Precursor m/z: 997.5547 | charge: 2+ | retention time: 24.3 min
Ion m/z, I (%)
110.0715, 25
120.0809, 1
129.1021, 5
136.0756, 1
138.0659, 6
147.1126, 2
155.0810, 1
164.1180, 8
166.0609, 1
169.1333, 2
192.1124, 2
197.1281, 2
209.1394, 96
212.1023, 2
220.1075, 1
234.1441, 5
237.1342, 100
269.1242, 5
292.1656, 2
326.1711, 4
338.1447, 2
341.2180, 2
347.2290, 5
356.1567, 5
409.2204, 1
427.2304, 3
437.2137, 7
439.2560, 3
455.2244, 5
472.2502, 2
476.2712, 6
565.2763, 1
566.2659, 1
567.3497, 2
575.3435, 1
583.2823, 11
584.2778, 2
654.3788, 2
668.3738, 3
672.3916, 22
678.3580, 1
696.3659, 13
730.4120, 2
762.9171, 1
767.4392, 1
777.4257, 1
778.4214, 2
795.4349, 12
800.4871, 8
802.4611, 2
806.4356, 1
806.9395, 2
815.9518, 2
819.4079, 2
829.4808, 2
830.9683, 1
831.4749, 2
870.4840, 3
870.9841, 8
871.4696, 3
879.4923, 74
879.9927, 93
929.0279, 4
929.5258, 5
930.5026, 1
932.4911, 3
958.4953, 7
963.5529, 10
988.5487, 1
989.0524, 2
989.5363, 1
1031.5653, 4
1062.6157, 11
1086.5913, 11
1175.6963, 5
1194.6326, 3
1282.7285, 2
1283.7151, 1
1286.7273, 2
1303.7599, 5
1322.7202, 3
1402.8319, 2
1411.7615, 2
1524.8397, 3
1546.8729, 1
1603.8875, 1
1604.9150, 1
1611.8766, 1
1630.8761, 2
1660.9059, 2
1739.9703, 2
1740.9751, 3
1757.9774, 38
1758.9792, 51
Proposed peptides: no peptide assigned

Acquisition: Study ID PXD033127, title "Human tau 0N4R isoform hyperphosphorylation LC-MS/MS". Origin (species): Homo sapiens. Conditions of this sample: material: recombinant tau 0N4R protein; genotype: wild type tau; treatment: PKA then GSK-3beta phosphorylation. The enzyme used for digestion was trypsin. What were the spectra measured on? Q Exactive.